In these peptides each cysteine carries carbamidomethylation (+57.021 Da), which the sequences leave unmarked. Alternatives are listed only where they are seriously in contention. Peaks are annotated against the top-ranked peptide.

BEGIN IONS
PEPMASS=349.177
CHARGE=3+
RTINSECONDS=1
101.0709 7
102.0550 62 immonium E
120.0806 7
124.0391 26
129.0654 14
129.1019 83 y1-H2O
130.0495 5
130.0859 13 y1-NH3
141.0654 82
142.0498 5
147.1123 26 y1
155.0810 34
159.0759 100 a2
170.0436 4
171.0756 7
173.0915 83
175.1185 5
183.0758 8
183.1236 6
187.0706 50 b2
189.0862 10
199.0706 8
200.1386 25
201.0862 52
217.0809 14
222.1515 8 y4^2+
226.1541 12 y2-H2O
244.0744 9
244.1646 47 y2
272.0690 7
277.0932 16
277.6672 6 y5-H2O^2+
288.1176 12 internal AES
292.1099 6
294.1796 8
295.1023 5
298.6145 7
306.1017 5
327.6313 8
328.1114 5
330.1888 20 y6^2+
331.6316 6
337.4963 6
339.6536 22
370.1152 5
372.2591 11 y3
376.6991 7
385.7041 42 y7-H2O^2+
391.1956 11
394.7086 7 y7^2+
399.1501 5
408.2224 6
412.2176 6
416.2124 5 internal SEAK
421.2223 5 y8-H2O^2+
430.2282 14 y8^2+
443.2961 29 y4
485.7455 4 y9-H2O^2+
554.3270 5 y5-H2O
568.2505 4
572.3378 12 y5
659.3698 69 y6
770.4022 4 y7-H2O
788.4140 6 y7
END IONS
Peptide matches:
#1 GEAESEAKPK - confident
Modifications: none
Calculated mass: 1044.5088 Da
Explained intensity: 54%
Bonds covered: 8 of 9
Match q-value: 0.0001
Neutral mass: 1044.509 Da
Order not shown by the fragments: G1-E2

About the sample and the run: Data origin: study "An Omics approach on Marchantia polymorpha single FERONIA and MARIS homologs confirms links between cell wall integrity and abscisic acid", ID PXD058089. The specimen is from Marchantia polymorpha. Sample details: run type: fraction series; material: thallus with rhizoids; pooled conditions: Tak-1, Tak-2, Mpfer-1, Mpmri-1; extract: strong cation exchange fractionation; fraction: SCX fraction 5. The peptides come from proteins digested with trypsin. These are HCD spectra acquired on Q Exactive Plus.